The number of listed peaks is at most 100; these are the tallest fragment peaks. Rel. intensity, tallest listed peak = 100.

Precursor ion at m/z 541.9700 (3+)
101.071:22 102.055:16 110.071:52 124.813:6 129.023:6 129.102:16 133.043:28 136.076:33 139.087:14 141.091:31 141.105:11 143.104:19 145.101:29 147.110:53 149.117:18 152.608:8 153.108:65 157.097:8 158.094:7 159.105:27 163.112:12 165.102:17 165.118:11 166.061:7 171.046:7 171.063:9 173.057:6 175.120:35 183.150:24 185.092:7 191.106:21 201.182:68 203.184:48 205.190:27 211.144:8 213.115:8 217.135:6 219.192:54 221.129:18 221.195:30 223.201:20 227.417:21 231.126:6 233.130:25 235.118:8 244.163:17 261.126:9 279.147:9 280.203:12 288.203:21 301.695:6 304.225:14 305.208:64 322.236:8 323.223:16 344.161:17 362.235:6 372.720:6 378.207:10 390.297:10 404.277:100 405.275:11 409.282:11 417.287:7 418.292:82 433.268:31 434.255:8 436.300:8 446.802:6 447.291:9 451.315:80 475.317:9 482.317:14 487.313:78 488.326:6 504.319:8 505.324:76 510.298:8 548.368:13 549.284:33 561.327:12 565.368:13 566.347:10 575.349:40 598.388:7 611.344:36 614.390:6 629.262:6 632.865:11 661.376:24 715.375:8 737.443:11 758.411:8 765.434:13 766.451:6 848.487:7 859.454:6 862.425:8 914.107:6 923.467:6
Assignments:
451.315  y1
611.344  y2
758.411  y3
859.454  y4
418.292  b1
505.324  b2
765.434  b4
487.313  b2-H2O
848.487  b5-H2O
390.297  a1
737.443  a4
133.043  imm(C(cam))
136.076  imm(Y)
305.208  tag ion
Match: (itraq8)-ISPYTFC(cam)K(itraq8)
Certainty: 99%
PTMs: an iTRAQ 8-plex tag on the N-terminus, carbamidomethylation on C7 and an iTRAQ 8-plex tag on K8
Calculated monoisotopic mass: 1622.8952 Da
Precursor error: -4.3 ppm
Stretches of unproven order: P3-Y4

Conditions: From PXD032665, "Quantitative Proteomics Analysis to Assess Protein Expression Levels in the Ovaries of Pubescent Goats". Sample: Capra hircus. Recorded for this sample: strain: Anhui white goat; material: ovary; itraq mix: prepubertal and pubertal ovaries. Protease for the digest: trypsin. Acquisition was done on Q Exactive HF.